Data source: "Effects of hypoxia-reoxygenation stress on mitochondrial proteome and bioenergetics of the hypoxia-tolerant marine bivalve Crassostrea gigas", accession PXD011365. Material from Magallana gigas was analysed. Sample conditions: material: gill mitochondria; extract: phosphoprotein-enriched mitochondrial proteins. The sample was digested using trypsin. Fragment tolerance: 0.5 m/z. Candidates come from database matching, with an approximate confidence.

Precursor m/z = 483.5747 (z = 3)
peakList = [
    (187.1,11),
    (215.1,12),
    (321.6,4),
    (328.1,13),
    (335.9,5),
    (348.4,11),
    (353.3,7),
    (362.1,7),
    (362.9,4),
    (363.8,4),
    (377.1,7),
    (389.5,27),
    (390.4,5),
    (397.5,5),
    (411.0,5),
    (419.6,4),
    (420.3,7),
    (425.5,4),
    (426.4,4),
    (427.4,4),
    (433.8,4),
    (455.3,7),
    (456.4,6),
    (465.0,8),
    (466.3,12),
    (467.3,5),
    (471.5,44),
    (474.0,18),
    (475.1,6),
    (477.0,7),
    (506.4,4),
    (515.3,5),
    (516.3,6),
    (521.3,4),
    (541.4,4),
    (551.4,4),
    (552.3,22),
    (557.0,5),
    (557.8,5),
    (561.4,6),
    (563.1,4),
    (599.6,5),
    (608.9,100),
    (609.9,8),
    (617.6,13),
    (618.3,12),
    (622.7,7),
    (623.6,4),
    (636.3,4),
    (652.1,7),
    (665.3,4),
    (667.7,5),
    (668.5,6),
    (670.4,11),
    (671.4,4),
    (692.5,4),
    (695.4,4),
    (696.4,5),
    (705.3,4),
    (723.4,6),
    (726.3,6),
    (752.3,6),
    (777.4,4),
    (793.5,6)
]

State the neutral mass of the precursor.
With 1.00728 as the proton mass, (m/z − 1.00728) × 3 = 1447.702 Da.

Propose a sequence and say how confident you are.
TILPWDSDTIC[Carbamidomethyl]K
Probability: 0.99

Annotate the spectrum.
187.1 (a2) | 215.1 (b2) | 328.1 (b3) | 521.3 (y4) | 552.3 (y9-18(2+)) | 608.9 (y10-18(2+)) | 617.6 (y10(2+)) | 636.3 (y5) | 723.4 (y6) | 726.3 (b6)

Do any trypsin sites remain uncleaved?
No missed cleavages.